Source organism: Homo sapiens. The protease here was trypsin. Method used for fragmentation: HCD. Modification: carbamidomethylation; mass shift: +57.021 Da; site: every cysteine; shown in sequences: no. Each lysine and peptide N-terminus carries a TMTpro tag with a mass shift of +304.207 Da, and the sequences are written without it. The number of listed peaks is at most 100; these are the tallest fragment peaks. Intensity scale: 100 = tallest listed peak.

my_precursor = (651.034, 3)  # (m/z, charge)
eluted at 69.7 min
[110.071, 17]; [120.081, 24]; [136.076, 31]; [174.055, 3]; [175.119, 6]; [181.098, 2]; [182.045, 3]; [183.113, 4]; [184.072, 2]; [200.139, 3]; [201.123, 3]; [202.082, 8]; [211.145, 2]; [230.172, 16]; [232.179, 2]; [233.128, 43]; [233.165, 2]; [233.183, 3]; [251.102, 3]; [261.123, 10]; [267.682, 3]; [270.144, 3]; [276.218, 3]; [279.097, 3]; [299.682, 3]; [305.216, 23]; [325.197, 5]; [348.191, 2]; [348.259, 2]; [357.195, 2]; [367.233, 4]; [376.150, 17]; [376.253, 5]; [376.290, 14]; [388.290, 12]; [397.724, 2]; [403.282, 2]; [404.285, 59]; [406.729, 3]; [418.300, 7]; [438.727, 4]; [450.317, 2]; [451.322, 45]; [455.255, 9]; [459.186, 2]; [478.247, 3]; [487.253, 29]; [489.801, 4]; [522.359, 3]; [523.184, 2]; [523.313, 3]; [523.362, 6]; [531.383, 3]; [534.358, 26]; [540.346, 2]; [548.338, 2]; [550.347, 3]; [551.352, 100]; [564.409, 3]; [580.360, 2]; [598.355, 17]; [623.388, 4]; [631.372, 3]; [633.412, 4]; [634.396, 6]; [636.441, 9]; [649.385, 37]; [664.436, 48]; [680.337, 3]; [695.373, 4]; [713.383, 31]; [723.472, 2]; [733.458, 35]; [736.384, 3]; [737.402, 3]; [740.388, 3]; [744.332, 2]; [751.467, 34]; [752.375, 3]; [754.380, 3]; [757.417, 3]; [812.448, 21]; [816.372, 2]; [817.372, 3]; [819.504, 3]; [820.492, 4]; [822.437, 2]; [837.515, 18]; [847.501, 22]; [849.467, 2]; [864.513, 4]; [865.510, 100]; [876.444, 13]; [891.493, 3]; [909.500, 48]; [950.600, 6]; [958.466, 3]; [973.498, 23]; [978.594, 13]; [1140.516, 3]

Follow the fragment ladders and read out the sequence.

Given a precursor m/z of 651.034 and a charge of 3+, the neutral mass equals 1950.080 Da.

y series from the C-terminal end, starting value H2O + H+ (19.018):
y1 451.322: +432.304 = K(+304.21)
y2 598.355: +147.033 = M(+15.99)
y3 713.383: +115.028 = D
y4 876.444: +163.061 = Y
y5 973.498: +97.054 = P
From: last y ion; to: whole peptide (MH+); difference: 977.59 = a stretch of undetermined residues

b series, reading in from the N-terminus, initial value a proton (1.007):
b1 404.285: +403.278 = V with the terminal +304.21
b2 551.352: +147.067 = F
b3 664.436: +113.084 = L/I
b4 751.467: +87.031 = S
b5 865.510: +114.043 = N
b6 978.594: +113.084 = L/I

VFISNIPYDM(ox)K matches; calculated mass 1950.078 Da. The ladders do not distinguish L from I.

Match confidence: confident, 99%
Peak assignments: Imm-F (120.081), Imm-Y (136.076), int. IS-H2O (183.113), int. SN-H2O (184.072), int. IS (201.123), int. SN (202.082), int. IP (211.145), int. PY-CO (233.128), int. YD-CO (251.102), int. PY (261.123), y2-CH4SO^2 (267.682), int. YD (279.097), y2^2 (299.682), intact tag (305.216), y3-CH4SO^2 (325.197), y3-H2O^2 (348.191), y3^2 (357.195), int. PYD (376.150), a1 (376.290), b1 (404.285), y4-CH4SO^2 (406.729), y4^2 (438.727), y1 (451.322), y5-CH4SO^2 (455.255), y5-H2O^2 (478.247), y5^2 (487.253), int. PYDM(ox) (523.184), a2 (523.362), y2-CH4SO (534.358), b2 (551.352), y2 (598.355), a3 (636.441), y3-CH4SO (649.385), b3 (664.436), y3-H2O (695.373), y3 (713.383), a4 (723.472), b4-H2O (733.458), b4 (751.467), y4-CH4SO (812.448), a5 (837.515), b5-H2O (847.501), b5 (865.510), y4 (876.444), y5-CH4SO (909.500), a6 (950.600), y5 (973.498), b6 (978.594)